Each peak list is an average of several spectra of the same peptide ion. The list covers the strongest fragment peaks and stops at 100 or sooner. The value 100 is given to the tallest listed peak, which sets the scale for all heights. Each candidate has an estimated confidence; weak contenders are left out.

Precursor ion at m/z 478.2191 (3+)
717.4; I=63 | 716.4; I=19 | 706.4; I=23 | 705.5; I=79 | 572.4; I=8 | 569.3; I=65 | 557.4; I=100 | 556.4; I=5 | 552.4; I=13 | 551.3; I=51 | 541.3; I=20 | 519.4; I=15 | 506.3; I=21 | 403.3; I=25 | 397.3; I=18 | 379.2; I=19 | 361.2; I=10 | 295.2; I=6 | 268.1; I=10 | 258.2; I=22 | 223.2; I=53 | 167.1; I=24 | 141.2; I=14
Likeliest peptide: HGW[Oxidation]TAFC[Carbamidomethyl]GPAGQK (near certain)
Mods: oxidation on W3 and carbamidomethylation on C7; Chemical formula: C63H89N19O18S; Theoretical neutral mass: 1431.6354 Da; Matched intensity: 62%; Bond coverage: 5 of 12; Order not shown by the fragments: H1-W3, T4-A5, G8-P9, A10-K13
Annotation: y_4 (403.3) | y_6 (557.4) | y_7 (717.4) | b_3 (397.3) | b_5 (569.3) | b_6 (716.4) | y_2-NH3 (258.2) | b_3-H2O (379.2) | a_2 (167.1) | a_5 (541.3) | b_10²⁺ or b_5-H2O (551.3)

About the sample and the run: The material is from Zea mays. MS2 fragmentation method: HCD. Fragment masses are of low resolution, good to about 0.5 m/z.